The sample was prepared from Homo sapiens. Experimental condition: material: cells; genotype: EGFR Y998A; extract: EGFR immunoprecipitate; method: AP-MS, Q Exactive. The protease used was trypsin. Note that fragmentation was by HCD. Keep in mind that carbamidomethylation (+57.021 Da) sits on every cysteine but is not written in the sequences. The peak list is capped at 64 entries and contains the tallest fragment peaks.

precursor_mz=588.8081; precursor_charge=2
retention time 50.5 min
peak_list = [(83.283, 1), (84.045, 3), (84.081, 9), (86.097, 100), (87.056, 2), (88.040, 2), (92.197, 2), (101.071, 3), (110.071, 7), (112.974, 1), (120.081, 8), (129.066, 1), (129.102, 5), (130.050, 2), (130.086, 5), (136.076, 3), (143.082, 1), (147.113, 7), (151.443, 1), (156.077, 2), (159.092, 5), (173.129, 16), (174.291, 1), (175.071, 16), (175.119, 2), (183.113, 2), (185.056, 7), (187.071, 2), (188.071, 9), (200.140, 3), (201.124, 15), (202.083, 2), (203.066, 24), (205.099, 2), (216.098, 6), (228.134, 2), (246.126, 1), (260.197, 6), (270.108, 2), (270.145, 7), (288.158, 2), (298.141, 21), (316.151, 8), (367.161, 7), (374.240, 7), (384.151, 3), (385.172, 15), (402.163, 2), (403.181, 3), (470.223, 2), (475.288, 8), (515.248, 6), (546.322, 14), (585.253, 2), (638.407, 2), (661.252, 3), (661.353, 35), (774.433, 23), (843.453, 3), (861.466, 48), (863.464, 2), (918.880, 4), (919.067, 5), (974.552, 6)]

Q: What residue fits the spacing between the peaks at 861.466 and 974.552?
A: Delta = 113.086; match: leucine or isoleucine (L/I) (residue mass 113.084).

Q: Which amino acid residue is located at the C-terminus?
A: The residue is lysine (K).

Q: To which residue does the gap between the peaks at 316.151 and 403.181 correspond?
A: A gap of 87.030 fits serine (S), residue mass 87.032.

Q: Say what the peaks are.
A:
147.113 y1
260.197 y2
374.240 y3
475.288 y4
546.322 y5
661.353 y6
774.433 y7
861.466 y8
974.552 y9
203.066 b2
316.151 b3
403.181 b4
129.102 y1-H2O
130.086 y1-NH3
843.453 y8-H2O
185.056 b2-H2O
298.141 b3-H2O
385.172 b4-H2O
88.040 a1
175.071 a2
288.158 a3
173.129 int(SL-CO)
183.113 int(SL-H2O)
187.071 int(N[Deamidated]A)
200.140 int(NI-CO)
201.124 int(SL)
216.098 int(TN)
228.134 int(NI)
402.163 int(N[Deamidated]ATN)
84.081 imm. K-NH3
86.097 imm. L/I
87.056 imm. N

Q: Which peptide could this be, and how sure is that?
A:
1. DSLSIN[Deamidated]ATNIK (confidence 0.99)

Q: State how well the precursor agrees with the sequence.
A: Error in ppm: -1.5 (calculated m/z 588.8090).